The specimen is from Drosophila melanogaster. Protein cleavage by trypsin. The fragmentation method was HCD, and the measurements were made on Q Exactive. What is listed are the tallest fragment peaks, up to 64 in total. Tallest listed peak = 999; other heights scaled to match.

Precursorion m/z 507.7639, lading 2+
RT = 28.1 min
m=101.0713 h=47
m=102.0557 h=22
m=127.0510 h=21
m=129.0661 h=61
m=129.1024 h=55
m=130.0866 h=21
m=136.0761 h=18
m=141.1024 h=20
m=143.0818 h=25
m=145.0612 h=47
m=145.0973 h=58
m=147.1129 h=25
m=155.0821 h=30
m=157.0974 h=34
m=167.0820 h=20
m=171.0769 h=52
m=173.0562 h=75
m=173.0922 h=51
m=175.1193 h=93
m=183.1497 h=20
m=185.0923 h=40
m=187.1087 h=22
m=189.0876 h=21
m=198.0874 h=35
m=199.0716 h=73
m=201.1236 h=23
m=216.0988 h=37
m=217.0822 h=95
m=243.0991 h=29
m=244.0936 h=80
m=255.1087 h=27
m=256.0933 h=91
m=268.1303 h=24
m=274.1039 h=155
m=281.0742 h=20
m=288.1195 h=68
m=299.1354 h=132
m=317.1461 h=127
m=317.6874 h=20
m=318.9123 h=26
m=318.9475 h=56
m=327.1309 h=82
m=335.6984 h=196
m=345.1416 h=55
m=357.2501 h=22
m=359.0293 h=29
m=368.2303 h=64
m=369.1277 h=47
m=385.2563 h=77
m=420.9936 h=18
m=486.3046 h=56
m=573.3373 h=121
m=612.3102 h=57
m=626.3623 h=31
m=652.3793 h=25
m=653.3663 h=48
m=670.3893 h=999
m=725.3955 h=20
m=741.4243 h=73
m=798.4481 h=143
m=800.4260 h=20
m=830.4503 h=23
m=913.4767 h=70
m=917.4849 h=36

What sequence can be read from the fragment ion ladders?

The neutral mass calculated from the precursor m/z 507.7639 and charge 2+ is 1013.513 Da.

y ladder (C-terminus first), start = water + proton (19.018):
y1 175.1193: +156.1015 = R
y3 385.2563: +210.1370 = a gap (could be L/I + P, in either order)
y4 486.3046: +101.0483 = T
y5 573.3373: +87.0327 = S
y6 670.3893: +97.0520 = P
y7 741.4243: +71.0350 = A
y8 798.4481: +57.0238 = G
y9 913.4767: +115.0286 = perhaps D
Gap from the last y ion to MH+: 101.04 = T

From a start of one proton (1.007), the b ions read from the N-terminal end:
b2 217.0822: +216.0749 = a gap (could be C + L/I, or D + T, or E + S, in either order)
b3 274.1039: +57.0217 = G
b4 345.1416: +71.0377 = A

So far the sequence reads T[gap 115.0286]GAPST[gap 210.1370]R, with masses in place of the unread parts.

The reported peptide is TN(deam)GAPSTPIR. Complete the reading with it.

The gap of 115.0286 is N(deam), calculated 115.027.
The gap of 210.1370 is PI, calculated 210.137.
The whole peptide comes to 1013.514 Da, against 1013.513 measured.

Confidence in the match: near certain, 99%
Fragment assignments:
- 670.39: y6
- 335.70: y6++
- 274.10: b3
- 798.45: y8
- 317.15: a4
- 573.34: y5
- 217.08: b2
- 175.12: y1
- 256.09: b3-H2O
- 327.13: b4-H2O
- 244.09: N(deam)GA internal
- 385.26: y3
- 173.06: N(deam)G internal
- 741.42: y7
- 199.07: b2-H2O
- 913.48: y9
- 368.23: y3-NH3
- 129.07: GA internal
- 486.30: y4
- 345.14: b4
- 653.37: y6-NH3
- 101.07: GA-CO internal
- 145.06: N(deam)G-CO internal
- 185.09: PS internal
- 157.10: PS-CO internal
- 652.38: y6-H2O
- 189.09: a2
- 167.08: PS-H2O internal